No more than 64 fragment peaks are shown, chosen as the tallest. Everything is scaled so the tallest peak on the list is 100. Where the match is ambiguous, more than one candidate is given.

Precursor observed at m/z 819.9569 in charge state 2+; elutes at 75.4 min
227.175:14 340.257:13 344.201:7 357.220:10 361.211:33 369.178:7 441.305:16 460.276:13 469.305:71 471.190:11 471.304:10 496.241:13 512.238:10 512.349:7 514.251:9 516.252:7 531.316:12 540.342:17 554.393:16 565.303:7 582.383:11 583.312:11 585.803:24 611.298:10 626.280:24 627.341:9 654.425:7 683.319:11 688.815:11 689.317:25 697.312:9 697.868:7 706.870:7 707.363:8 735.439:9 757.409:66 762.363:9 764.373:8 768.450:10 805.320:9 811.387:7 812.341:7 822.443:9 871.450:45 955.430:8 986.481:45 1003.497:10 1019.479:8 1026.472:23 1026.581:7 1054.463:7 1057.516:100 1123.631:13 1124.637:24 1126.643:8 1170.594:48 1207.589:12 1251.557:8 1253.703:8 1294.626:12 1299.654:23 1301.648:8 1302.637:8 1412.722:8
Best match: LLLEIADNPEAVDVK
Confidence: secure, 99%
Theoretical neutral mass: 1637.8876 Da
Mass error: +7.1 ppm
Matched intensity: 57%
Protein: Serine/threonine-protein phosphatase 6 regulatory ankyrin repeat subunit B (ANKRD44, Q8N8A2)
Residues: 652-666
Precursor neutral mass: 1637.899 Da
Residues whose order the peaks leave open: P9-E10, D13-K15
Matched peaks: 227.175 b2+ | 340.257 b3+ | 361.211 y3+ | 441.305 a4+ | 460.276 y4+ | 469.305 b4+ | 512.238 internal PEAVD | 531.316 y5+ | 554.393 a5+ | 582.383 b5+ | 585.803 y11++ | 697.868 y13-H2O++ | 706.870 y13++ | 757.409 y7+ | 768.450 b7+ | 871.450 y8+ | 986.481 y9+ | 1057.516 y10+ | 1170.594 y11+ | 1299.654 y12+ | 1412.722 y13+

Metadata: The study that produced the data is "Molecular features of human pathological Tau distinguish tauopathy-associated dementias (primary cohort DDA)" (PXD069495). Sampled organism(s): Homo sapiens. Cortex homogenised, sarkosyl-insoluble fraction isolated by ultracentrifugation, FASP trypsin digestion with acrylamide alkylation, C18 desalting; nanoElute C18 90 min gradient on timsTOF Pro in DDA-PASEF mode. Sample details: material: cerebral cortex; clinical group: Alzheimer disease; extract: sarkosyl-insoluble fraction. Digest: trypsin. Note that the instrument was timsTOF Pro.